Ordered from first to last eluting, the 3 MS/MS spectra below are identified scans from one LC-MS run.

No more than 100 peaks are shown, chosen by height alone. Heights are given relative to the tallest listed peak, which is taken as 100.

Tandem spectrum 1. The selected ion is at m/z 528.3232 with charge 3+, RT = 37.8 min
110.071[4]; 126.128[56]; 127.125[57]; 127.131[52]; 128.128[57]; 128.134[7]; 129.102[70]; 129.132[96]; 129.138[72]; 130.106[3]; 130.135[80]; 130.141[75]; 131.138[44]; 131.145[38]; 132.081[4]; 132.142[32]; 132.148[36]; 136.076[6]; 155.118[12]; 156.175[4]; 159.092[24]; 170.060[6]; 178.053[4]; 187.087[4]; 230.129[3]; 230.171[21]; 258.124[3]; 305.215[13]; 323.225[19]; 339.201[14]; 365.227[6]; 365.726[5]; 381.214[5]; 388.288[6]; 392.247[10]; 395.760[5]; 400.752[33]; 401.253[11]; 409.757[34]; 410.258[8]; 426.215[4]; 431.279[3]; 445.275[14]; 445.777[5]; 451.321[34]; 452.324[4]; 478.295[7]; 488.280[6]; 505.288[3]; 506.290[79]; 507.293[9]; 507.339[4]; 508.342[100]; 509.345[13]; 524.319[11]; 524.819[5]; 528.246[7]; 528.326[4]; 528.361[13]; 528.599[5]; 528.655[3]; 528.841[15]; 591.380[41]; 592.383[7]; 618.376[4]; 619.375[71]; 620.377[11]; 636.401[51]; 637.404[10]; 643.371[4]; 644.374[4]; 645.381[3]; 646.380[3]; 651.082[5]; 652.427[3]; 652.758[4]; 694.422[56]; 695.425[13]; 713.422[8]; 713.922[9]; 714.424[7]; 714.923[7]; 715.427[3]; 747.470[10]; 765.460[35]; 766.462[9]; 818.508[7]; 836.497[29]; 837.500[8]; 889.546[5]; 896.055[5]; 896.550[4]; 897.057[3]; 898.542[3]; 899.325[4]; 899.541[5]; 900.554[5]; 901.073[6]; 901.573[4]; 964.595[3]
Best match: SNIK(tmtpro)AAWGK(tmtpro)
ID confidence: highly likely
Other contenders: none in contention
Ions assigned: 508.342 -> y2 | 129.132 -> tag reporter | 130.135 -> tag reporter | 130.141 -> tag reporter | 129.138 -> tag reporter | 127.125 -> tag reporter | 128.128 -> tag reporter | 126.128 -> tag reporter | 694.422 -> y3 | 127.131 -> tag reporter | 131.138 -> tag reporter | 131.145 -> tag reporter | 132.148 -> tag reporter | 765.460 -> y4 | 409.757 -> b5²⁺ | 451.321 -> y1 | 400.752 -> b5-H2O²⁺ | 132.142 -> tag reporter | 836.497 -> y5 | 159.092 -> imm W | 339.201 -> y3-NH3²⁺ | 445.275 -> b6²⁺ | 695.425 -> y3 isotope | 509.345 -> y2 isotope | 305.215 -> tag ion | 401.253 -> b5-H2O²⁺ isotope | 747.470 -> b4 | 766.462 -> y4 isotope | 837.500 -> y5 isotope | 410.258 -> b5²⁺ isotope | 128.134 -> tag reporter | 818.508 -> b5 | 445.777 -> b6²⁺ isotope | 889.546 -> b6 | 528.326 -> prec³⁺ | 452.324 -> y1 isotope | 230.129 -> AW-CO internal | 258.124 -> AW internal

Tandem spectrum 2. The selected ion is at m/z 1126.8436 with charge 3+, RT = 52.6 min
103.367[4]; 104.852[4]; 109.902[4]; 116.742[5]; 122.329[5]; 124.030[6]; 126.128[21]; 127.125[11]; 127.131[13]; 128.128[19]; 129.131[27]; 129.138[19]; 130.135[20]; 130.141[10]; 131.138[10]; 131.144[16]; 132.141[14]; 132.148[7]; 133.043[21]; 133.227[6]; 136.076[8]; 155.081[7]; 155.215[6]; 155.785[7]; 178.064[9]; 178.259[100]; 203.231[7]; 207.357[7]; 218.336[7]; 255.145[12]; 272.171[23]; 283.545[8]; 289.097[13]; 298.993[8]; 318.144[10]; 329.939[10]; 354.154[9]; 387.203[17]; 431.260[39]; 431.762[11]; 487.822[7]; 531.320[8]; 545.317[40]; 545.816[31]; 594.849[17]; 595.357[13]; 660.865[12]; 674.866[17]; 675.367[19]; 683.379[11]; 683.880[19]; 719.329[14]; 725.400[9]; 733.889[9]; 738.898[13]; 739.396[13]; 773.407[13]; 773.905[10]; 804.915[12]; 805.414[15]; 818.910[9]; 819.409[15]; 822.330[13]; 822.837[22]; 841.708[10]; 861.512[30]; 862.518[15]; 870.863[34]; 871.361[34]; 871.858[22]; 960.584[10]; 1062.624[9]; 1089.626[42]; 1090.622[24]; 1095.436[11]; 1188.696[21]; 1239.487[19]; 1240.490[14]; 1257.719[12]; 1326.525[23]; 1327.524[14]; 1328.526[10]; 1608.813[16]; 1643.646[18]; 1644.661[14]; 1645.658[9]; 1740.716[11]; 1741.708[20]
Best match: (tmtpro)-RIATDVEVC(cam)QC(cam)PPGYSGSSC(cam)ETC(cam)WPR isolated at M+2
ID confidence: highly likely
Other contenders: none in contention
Ions assigned: 1089.626 -> b7 | 545.317 -> b7²⁺ | 431.260 -> b5²⁺ | 870.863 -> y15²⁺ | 871.361 -> y15²⁺ isotope | 545.816 -> b7²⁺ isotope | 861.512 -> b5 | 129.131 -> tag reporter | 1090.622 -> b7 isotope | 1326.525 -> y11 | 272.171 -> y2 | 822.837 -> y14²⁺ isotope | 871.858 -> y15²⁺ 2nd isotope | 126.128 -> tag reporter | 1188.696 -> b8 | 133.043 -> imm C(cam) | 130.135 -> tag reporter | 1741.708 -> y15 isotope | 128.128 -> tag reporter | 129.138 -> tag reporter | 1239.487 -> y10 | 675.367 -> b9²⁺ isotope | 1643.646 -> y14 | 674.866 -> b9²⁺ | 594.849 -> b8²⁺ | 131.144 -> tag reporter | 819.409 -> b11²⁺ isotope | 862.518 -> b5 isotope | 719.329 -> y5 | 1327.524 -> y11 isotope | 1644.661 -> y14 isotope | 1240.490 -> y10 isotope | 132.141 -> tag reporter | 739.396 -> b10²⁺ isotope | 822.330 -> y14²⁺ | 738.898 -> b10²⁺ | 127.131 -> tag reporter | 289.097 -> C(cam)Q internal | 255.145 -> y2-NH3 | 127.125 -> tag reporter | 431.762 -> b5²⁺ isotope | 1740.716 -> y15 | 1095.436 -> y8 | 318.144 -> PGY internal | 130.141 -> tag reporter | 131.138 -> tag reporter | 960.584 -> b6 | 1328.526 -> y11 2nd isotope | 818.910 -> b11²⁺ | 1645.658 -> y14 2nd isotope | 136.076 -> imm Y | 132.148 -> tag reporter | 155.081 -> PG internal

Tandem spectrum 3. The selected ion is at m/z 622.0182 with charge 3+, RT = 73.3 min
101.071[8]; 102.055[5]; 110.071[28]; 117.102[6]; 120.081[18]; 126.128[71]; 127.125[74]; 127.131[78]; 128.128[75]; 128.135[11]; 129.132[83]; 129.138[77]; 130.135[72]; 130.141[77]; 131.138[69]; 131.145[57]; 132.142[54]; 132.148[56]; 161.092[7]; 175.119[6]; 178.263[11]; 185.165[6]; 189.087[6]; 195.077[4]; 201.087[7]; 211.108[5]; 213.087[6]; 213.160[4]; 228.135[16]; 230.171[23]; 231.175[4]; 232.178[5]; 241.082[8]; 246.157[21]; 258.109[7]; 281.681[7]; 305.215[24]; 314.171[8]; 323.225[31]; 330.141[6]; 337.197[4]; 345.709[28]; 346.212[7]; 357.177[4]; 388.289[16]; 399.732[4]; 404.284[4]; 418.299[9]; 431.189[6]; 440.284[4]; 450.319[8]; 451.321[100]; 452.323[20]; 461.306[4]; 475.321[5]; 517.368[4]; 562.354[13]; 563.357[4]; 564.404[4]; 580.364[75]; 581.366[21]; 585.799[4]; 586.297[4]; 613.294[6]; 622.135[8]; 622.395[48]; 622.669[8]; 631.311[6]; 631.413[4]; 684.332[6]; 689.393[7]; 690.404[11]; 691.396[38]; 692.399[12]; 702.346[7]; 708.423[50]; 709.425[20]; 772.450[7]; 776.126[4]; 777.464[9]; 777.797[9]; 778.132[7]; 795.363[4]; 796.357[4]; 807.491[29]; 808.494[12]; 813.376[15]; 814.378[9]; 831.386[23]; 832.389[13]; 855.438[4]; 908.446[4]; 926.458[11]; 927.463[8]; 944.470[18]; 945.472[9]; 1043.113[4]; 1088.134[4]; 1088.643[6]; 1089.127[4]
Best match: TSGGQSLAELIVQEK(tmtpro)
ID confidence: almost certain
Other contenders: none in contention
Ions assigned: 451.321 -> y1 | 129.132 -> tag reporter | 127.131 -> tag reporter | 130.141 -> tag reporter | 129.138 -> tag reporter | 580.364 -> y2 | 128.128 -> tag reporter | 127.125 -> tag reporter | 130.135 -> tag reporter | 126.128 -> tag reporter | 131.138 -> tag reporter | 131.145 -> tag reporter | 132.148 -> tag reporter | 132.142 -> tag reporter | 708.423 -> y3 | 691.396 -> y3-NH3 | 807.491 -> y4 | 345.709 -> y3-H2O²⁺ | 305.215 -> tag ion | 831.386 -> b9 | 581.366 -> y2 isotope | 709.425 -> y3 isotope | 452.323 -> y1 isotope | 944.470 -> b10 | 228.135 -> VQ internal | 813.376 -> b9-H2O | 562.354 -> y2-H2O | 832.389 -> b9 isotope | 692.399 -> y3-NH3 isotope | 808.494 -> y4 isotope | 926.458 -> b10-H2O | 128.135 -> tag reporter | 945.472 -> b10 isotope | 814.378 -> b9-H2O isotope | 101.071 -> imm Q | 927.463 -> b10-H2O isotope | 314.171 -> LAE internal | 281.681 -> y2-H2O²⁺ | 702.346 -> b8 | 346.212 -> y3-H2O²⁺ isotope | 258.109 -> QE internal | 161.092 -> a2 | 772.450 -> y11-H2O²⁺ | 201.087 -> AE internal | 189.087 -> b2 | 684.332 -> b8-H2O | 613.294 -> b7-H2O | 185.165 -> IV-CO internal | 631.311 -> b7 | 431.189 -> b5 | 330.141 -> SGGQ internal | 102.055 -> imm E | 563.357 -> y2-H2O isotope | 213.160 -> IV internal | 357.177 -> VQE internal

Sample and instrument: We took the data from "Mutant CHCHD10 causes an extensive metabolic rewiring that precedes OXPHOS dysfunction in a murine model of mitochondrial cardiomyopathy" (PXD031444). The sample under study is from Mus musculus. Conditions of this sample: material: heart. Digestion of the proteins employed trypsin. MS instrument: Orbitrap Fusion Lumos | fragmentation: HCD.